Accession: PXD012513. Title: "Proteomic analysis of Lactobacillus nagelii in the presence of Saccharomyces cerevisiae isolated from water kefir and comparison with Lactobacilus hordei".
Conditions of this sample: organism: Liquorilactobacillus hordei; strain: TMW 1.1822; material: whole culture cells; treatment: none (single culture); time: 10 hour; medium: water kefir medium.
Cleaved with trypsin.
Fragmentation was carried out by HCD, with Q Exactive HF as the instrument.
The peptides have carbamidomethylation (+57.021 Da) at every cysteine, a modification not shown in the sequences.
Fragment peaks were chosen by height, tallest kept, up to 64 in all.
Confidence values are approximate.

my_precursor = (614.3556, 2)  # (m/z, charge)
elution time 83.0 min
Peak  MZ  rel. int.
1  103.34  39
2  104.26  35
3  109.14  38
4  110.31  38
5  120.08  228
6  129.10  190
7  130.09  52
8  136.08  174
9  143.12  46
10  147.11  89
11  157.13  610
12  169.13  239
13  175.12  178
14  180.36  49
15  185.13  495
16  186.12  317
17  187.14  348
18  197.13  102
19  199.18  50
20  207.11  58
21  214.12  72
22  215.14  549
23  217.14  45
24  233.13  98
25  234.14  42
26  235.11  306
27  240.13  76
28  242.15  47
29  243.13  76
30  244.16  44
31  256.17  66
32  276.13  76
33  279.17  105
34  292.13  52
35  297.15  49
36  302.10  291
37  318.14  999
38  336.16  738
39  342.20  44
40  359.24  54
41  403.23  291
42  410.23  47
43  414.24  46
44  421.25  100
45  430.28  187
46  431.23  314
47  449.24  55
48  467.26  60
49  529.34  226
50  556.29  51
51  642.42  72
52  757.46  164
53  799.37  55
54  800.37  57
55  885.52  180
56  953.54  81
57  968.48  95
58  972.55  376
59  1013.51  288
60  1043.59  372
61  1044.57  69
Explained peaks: 157.13 -> a2 | 175.12 -> y1 | 185.13 -> b2 | 256.17 -> b3 | 359.24 -> y3 | 430.28 -> y4 | 529.34 -> y5 | 642.42 -> y6 | 757.46 -> y7 | 885.52 -> y9 | 972.55 -> y10 | 1043.59 -> y11
Likeliest peptide: ALASGADLVALAR
Estimated confidence: 0.99
Could also be: none close
Mods: none; Explained intensity: 29%; Observed mass: 1226.697 Da; Order taken from the database: A1-L2, G5-A6, L11-A12